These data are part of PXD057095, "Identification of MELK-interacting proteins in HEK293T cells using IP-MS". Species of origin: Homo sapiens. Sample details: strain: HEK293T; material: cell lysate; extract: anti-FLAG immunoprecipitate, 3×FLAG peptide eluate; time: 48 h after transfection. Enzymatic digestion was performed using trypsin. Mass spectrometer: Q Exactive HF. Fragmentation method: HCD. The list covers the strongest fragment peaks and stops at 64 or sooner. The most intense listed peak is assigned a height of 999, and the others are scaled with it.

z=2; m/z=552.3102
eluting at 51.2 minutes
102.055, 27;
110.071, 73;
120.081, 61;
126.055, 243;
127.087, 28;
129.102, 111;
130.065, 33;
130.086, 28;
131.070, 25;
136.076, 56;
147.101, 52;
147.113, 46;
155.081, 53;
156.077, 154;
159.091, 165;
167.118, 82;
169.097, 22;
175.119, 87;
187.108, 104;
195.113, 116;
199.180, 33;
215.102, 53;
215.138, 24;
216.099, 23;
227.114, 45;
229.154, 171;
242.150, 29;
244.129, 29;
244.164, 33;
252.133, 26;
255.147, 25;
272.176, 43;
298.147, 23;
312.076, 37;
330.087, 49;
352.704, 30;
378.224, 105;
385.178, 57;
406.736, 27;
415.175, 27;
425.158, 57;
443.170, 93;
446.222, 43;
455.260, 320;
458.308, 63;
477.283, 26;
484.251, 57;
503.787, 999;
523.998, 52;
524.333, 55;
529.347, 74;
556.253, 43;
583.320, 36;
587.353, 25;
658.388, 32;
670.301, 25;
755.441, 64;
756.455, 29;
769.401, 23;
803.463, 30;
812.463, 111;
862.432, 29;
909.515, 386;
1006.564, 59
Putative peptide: PPPGPAEGLLR
P(correct): 90%
PTMs: none; Chemical formula: C50H82N14O14; Precursor mass error: -6.9 ppm; Backbone bonds with an ion: 8 of 10; Protein's organism: Homo sapiens; Precursor neutral mass: 1102.606 Da; Termini: one end was not made by the enzyme; Order not shown by the fragments: G8-L10
Peak identities:
102.055,immonium E
127.087,internal-PG-CO
155.081,internal-PG
167.118,a(2)
169.097,internal-PA
175.119,y(1)
195.113,b(2)
252.133,internal-PPG
378.224,y(7)²⁺
406.736,y(8)²⁺
455.260,y(9)²⁺
458.308,y(4)
503.787,y(10)²⁺
587.353,y(5)
658.388,y(6)
755.441,y(7)
812.463,y(8)
909.515,y(9)
1006.564,y(10)